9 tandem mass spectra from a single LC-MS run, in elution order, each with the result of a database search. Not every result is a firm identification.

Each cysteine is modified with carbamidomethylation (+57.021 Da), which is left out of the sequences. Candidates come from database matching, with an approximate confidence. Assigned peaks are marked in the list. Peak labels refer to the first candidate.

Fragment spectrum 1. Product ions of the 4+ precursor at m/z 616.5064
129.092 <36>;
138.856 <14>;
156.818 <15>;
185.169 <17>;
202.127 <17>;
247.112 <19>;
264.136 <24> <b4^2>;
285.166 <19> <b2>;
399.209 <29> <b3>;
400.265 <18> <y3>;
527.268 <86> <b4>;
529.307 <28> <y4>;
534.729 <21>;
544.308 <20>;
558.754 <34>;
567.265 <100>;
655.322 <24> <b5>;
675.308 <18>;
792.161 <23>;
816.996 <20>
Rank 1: RQNQQSSSDS[Phospho]GSSSSSEDERPK (confidence 0.10) or RQNQQSSSDSGSSSSS[Phospho]EDERPK (confidence 0.10) or RQNQQSSS[Phospho]DSGSSSSSEDERPK (confidence 0.10) or RQNQQSSSDSGSSS[Phospho]SSEDERPK (confidence 0.10)
Too few site-determining ions to place the modification firmly.

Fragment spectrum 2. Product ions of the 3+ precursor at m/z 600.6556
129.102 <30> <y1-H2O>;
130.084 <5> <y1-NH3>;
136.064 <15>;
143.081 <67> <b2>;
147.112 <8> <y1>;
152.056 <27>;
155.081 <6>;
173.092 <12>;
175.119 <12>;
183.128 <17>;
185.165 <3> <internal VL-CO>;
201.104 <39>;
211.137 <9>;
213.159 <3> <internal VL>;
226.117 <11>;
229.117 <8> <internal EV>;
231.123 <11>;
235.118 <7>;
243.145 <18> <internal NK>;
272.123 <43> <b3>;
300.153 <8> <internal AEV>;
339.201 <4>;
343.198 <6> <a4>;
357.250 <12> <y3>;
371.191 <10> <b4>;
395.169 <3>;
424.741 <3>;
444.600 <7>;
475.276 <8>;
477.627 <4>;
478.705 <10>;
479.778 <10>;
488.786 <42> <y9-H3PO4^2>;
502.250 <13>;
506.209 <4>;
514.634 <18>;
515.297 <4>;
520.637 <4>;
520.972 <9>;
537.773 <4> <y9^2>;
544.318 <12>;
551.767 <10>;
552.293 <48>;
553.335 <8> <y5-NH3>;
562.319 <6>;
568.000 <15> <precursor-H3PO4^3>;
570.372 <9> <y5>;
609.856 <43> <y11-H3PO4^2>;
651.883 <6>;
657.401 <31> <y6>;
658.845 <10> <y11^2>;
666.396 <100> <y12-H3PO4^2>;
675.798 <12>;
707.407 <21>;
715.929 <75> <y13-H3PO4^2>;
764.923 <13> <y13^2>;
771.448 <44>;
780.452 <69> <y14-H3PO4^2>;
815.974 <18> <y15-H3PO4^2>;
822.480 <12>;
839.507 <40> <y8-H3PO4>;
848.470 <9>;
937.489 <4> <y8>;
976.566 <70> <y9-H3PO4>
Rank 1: AAEVLNKHS[Phospho]LSGRPLK (confidence 0.98)

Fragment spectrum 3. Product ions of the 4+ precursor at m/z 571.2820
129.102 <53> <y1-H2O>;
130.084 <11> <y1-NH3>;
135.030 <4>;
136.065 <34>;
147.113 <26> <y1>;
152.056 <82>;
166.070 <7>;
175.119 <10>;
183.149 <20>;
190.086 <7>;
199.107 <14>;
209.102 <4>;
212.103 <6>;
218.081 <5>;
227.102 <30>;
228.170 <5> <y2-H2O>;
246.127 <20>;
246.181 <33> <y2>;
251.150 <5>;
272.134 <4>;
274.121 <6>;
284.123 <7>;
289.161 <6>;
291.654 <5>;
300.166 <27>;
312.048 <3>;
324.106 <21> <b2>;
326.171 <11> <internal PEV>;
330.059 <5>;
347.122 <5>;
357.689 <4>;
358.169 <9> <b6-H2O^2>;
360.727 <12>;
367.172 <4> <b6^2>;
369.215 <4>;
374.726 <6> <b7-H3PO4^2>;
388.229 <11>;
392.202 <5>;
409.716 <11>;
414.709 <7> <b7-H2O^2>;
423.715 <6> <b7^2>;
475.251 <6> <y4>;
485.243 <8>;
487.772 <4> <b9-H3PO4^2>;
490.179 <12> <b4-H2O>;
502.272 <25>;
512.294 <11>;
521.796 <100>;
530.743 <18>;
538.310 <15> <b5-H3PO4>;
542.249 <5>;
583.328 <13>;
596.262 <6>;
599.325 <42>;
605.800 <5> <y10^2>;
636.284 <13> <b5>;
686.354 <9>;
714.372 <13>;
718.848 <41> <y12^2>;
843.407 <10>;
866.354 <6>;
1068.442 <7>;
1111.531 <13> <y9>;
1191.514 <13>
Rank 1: RS[Phospho]PSKPLPEVTDEYKNDVK (confidence 0.95)

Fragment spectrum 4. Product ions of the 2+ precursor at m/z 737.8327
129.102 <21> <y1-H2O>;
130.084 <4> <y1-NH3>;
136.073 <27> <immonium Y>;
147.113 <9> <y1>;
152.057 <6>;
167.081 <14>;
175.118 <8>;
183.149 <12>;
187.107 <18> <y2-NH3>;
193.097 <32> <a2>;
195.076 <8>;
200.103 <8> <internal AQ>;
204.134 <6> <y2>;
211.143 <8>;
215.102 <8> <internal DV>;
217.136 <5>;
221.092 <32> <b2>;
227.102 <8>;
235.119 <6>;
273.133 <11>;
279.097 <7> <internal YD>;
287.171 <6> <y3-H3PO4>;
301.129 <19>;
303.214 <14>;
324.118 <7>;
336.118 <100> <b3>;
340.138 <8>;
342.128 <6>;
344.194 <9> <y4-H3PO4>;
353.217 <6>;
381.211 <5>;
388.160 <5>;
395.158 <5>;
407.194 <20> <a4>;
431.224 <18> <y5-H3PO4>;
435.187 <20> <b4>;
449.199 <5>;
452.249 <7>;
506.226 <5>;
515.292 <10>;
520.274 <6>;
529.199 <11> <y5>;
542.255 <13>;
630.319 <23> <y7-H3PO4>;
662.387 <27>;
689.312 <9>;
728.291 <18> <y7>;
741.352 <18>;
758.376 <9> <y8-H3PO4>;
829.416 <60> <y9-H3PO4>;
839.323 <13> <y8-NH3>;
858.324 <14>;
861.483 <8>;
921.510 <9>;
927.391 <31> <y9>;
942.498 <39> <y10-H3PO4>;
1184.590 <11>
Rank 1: GYDVIAQAQSGT[Phospho]GK (confidence 0.80) or GYDVIAQAQS[Phospho]GTGK (confidence 0.20)
Too few site-determining ions to place the modification firmly.

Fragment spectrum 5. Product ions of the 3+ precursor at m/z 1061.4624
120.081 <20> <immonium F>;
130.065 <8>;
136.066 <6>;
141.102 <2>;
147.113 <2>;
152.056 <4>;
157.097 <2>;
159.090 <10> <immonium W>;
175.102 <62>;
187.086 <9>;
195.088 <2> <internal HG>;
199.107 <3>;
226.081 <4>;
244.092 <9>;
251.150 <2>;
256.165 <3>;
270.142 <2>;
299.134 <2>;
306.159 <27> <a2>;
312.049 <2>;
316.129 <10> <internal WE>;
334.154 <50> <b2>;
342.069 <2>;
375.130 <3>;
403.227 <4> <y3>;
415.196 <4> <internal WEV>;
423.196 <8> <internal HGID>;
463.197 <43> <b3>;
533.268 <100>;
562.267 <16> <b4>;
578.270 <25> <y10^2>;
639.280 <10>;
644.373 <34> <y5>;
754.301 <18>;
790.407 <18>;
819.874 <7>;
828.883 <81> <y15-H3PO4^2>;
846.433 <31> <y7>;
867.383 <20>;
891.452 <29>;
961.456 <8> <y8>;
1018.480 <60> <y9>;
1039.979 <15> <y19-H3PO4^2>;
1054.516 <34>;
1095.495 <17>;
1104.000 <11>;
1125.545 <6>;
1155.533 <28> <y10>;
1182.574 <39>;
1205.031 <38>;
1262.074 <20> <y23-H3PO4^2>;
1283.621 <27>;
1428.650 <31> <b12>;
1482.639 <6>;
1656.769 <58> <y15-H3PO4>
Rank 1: FWEVISDEHGIDPT[Phospho]GTYHGDSDLQLDR (confidence 0.45) or FWEVISDEHGIDPTGT[Phospho]YHGDSDLQLDR (confidence 0.40)
Too few site-determining ions to place the modification firmly.

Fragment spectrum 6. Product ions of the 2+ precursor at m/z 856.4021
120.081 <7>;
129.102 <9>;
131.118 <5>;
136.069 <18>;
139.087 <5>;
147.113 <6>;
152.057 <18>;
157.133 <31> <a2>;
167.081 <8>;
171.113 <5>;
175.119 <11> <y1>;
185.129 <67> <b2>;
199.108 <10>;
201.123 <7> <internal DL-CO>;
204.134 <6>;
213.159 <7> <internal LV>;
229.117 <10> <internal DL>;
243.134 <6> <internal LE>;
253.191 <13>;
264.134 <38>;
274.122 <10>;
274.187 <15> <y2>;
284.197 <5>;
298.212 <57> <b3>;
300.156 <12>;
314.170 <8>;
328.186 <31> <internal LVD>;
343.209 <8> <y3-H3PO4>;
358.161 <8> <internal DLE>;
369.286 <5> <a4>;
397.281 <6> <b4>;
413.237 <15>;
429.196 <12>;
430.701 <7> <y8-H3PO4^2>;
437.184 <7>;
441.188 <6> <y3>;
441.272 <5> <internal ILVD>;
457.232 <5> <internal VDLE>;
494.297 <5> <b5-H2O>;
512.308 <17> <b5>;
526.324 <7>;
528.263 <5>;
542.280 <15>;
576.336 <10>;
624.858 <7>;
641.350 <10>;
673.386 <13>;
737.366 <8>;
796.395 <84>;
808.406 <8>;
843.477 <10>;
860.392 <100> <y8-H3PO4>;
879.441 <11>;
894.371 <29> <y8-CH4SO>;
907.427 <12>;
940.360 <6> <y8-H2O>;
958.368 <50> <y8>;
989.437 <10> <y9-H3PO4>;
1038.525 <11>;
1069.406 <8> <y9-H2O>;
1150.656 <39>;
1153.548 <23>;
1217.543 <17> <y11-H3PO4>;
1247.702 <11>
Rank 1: AILVDLEPGTM[Oxidation]DS[Phospho]VR (confidence 0.98)
Another precursor seems to contribute: LCYVALDFEQEM[Oxidation]ATAASSSSLEK/3 at m/z 856.06, with y1 147.11, b2 274.12, b3 437.18, y7 737.37, y8 808.41, y9 879.44

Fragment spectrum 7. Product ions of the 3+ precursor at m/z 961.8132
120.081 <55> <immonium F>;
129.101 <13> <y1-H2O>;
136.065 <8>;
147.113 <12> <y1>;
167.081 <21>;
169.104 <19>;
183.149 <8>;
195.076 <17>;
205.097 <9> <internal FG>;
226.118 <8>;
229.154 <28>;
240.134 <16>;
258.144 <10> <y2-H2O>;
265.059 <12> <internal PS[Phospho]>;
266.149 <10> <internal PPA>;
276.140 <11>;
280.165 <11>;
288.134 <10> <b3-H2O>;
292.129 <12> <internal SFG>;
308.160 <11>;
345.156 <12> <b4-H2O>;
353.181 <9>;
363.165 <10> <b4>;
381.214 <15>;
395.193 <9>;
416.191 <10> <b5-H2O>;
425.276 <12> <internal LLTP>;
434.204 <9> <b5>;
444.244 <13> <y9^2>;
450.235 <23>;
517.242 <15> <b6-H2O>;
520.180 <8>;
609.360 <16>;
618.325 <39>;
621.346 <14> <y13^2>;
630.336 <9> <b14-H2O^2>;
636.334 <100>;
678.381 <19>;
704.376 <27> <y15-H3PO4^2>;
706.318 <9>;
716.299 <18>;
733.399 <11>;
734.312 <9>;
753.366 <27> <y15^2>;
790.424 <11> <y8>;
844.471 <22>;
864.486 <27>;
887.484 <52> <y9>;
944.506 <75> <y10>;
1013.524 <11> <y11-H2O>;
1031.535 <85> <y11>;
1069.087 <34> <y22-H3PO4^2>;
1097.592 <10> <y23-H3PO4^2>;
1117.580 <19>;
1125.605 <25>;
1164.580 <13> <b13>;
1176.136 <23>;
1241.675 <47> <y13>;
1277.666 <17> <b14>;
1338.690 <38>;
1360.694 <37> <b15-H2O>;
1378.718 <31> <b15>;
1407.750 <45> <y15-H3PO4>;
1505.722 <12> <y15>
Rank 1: ASFGATGGPPAHLLTPS[Phospho]PLSGPGGSSLLEK (confidence 0.90)

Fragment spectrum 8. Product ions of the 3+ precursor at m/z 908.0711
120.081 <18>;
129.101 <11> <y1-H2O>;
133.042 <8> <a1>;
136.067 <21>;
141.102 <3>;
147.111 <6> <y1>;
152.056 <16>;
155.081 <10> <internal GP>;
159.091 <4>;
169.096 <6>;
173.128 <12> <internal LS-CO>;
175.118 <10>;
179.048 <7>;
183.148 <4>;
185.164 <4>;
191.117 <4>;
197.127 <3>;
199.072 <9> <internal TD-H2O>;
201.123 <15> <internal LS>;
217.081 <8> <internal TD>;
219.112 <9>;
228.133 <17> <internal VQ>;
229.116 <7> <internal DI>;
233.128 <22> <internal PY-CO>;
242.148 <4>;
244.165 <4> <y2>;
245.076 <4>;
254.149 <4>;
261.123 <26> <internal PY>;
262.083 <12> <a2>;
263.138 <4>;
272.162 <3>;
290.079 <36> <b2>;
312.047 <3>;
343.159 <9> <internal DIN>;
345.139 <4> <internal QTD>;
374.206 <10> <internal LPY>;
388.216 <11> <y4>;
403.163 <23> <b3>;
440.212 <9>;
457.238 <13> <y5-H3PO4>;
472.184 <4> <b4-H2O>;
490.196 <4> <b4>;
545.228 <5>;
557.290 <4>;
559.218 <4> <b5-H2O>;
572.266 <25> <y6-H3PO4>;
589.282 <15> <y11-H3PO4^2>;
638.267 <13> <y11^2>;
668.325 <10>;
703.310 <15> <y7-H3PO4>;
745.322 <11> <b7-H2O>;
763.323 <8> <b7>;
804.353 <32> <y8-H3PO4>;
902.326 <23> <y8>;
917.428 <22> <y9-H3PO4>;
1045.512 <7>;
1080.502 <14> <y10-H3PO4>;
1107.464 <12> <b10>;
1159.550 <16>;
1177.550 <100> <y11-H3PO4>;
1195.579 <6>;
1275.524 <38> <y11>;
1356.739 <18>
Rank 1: CELSSSVQTDINLPYLTMDS[Phospho]SGPK (confidence 0.95)

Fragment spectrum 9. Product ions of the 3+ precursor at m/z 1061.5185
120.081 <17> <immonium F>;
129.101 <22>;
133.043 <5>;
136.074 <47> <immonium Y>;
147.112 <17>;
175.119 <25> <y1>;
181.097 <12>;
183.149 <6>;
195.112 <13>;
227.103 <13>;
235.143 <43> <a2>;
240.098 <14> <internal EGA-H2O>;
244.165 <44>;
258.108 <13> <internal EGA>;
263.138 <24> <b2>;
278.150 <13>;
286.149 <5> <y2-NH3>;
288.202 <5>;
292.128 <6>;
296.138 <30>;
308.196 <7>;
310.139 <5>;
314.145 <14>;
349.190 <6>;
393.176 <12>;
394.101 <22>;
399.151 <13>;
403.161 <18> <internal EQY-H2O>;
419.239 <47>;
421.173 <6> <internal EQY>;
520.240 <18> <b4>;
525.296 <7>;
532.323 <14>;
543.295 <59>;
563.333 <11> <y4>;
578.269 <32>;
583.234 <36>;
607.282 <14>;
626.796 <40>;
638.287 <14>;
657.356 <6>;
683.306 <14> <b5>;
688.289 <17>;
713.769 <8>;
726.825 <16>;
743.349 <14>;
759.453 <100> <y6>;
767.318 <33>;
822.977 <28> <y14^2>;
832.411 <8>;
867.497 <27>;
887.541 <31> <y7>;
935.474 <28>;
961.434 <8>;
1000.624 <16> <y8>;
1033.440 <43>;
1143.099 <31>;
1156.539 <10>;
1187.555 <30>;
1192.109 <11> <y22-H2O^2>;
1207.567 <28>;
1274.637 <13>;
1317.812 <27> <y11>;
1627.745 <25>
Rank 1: YVEQYVGTEGASSS[Phospho]PTEGFLLKPVFLQR (confidence 0.50) or YVEQYVGTEGASS[Phospho]SPTEGFLLKPVFLQR (confidence 0.15) or YVEQYVGTEGAS[Phospho]SSPTEGFLLKPVFLQR (confidence 0.10) or YVEQYVGT[Phospho]EGASSSPTEGFLLKPVFLQR (confidence 0.05)
Too few site-determining ions to place the modification firmly.

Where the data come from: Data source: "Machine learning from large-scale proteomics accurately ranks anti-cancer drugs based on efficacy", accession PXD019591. Species sampled: Homo sapiens. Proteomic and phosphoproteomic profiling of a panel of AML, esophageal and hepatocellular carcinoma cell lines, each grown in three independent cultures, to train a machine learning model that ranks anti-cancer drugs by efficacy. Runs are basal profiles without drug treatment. The sample: material: cancer cell line. The digestion used trypsin. Source instrument: Q Exactive Plus.